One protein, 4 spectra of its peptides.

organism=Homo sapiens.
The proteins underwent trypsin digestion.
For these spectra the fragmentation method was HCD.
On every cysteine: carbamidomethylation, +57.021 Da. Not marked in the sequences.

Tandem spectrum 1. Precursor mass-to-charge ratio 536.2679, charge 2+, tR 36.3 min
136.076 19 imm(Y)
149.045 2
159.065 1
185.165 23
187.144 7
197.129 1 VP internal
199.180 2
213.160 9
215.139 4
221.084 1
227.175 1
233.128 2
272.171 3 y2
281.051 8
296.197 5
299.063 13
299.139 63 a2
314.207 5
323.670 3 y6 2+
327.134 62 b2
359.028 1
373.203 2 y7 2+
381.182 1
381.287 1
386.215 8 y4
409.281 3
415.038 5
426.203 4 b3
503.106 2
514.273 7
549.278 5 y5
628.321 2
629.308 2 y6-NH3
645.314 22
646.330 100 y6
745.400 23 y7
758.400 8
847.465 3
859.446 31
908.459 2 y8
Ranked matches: {"YYVPYGGPR": "99%"}

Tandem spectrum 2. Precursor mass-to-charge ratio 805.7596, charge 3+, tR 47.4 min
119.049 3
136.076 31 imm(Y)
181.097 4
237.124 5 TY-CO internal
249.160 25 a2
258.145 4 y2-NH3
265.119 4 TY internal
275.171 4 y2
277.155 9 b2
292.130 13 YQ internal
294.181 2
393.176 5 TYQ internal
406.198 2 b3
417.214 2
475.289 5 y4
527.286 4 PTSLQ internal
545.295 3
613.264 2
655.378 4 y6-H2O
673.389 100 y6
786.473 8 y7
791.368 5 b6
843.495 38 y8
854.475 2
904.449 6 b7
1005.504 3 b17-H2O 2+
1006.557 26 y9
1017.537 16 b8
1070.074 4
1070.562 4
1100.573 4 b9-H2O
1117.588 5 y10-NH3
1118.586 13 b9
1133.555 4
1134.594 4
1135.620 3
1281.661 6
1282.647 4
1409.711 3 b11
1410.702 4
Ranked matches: {"YLEDNRILTYQYGIPTSLQK": "99%"}

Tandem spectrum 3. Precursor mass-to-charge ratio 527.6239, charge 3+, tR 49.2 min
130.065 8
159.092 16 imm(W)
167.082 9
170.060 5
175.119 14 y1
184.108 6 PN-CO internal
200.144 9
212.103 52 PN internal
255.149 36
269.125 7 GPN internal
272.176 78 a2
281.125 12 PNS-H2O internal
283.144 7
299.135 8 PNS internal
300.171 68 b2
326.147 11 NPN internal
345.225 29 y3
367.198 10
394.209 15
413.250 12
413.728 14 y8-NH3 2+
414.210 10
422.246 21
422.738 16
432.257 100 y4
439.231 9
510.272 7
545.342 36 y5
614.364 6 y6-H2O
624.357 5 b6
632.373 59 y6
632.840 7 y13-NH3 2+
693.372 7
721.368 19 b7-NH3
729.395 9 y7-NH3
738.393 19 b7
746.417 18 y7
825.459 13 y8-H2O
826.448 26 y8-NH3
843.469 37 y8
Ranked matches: {"WLIGGPNPNSLSGIR": "99%"}

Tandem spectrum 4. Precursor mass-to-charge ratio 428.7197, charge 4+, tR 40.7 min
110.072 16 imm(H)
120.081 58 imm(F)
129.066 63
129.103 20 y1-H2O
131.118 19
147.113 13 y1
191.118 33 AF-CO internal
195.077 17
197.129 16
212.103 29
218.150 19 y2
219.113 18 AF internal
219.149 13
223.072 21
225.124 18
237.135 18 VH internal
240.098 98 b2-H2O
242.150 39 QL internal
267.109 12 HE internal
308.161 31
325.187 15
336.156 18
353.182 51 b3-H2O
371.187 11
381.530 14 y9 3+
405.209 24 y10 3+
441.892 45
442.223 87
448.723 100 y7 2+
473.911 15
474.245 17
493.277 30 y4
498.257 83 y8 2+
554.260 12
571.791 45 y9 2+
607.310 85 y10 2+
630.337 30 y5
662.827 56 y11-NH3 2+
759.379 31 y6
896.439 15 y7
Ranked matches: {"EQLQAFVHEHFQAK": "99%"}

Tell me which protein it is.
Trehalase (TREH, O43280).

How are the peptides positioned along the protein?
EQLQAFVHEHFQAK (84-97), YYVPYGGPR (278-286), WLIGGPNPNSLSGIR (326-340), YLEDNRILTYQYGIPTSLQK (438-457).

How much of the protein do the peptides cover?
Coverage: 58 of 583 residues, 10%.